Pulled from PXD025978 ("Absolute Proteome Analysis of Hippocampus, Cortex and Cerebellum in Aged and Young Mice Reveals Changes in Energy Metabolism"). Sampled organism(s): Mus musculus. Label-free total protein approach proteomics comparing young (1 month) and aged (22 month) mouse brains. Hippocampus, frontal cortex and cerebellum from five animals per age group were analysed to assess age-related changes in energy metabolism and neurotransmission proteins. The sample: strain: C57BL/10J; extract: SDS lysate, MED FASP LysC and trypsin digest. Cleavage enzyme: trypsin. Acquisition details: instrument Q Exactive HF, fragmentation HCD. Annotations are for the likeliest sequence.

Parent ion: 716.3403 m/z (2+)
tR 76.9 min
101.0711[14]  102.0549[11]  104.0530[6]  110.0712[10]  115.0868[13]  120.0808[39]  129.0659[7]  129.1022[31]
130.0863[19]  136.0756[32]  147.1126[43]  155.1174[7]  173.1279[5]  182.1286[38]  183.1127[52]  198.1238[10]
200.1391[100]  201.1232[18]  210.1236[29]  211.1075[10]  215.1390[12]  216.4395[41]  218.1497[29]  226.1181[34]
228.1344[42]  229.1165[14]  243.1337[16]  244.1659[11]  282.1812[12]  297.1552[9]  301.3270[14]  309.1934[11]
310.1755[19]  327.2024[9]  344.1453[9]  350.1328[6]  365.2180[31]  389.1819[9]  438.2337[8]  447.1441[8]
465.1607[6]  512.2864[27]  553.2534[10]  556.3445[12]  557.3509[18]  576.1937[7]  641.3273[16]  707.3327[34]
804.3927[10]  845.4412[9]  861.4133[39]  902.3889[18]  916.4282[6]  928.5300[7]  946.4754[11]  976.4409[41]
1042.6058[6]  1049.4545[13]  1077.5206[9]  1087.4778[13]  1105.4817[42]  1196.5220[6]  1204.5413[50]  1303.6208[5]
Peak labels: 147.1126 y1 +K, 218.1497 y2 +A, 365.2180 y3 +F, 512.2864 y4 +F, 641.3273 y5 +E, 804.3927 y6 +Y, 861.4133 y7 +G, 976.4409 y8 +D, 1105.4817 y9 +E, 1204.5413 y10 +V, 1303.6208 y11 +V, 228.1344 b2 +QV, 327.2024 b3 +V, 129.1022 y1-H2O, 130.0863 y1-NH3, 201.1232 y2-NH3, 1087.4778 y9-H2O, 210.1236 b2-H2O, 211.1075 b2-NH3, 309.1934 b3-H2O, 310.1755 b3-NH3, 438.2337 b4-H2O, 902.3889 b8-H2O, 1049.4545 b9-H2O, 1196.5220 b10-H2O, 101.0711 a1, 200.1391 a2, 707.3327 prec-H2O++, 229.1165 int(VE), 344.1453 int(VED), 350.1328 int(GYE), 465.1607 int(EDGY), 102.0549 imm. E, 120.0808 imm. F, 136.0756 imm. Y
Best candidate: QVVEDGYEFFAK
Assignment confidence: 0.99
Explained intensity: 67%
Backbone bonds with an ion: 11 of 11
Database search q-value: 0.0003
Neutral mass: 1430.666 Da
Order not shown by the fragments: none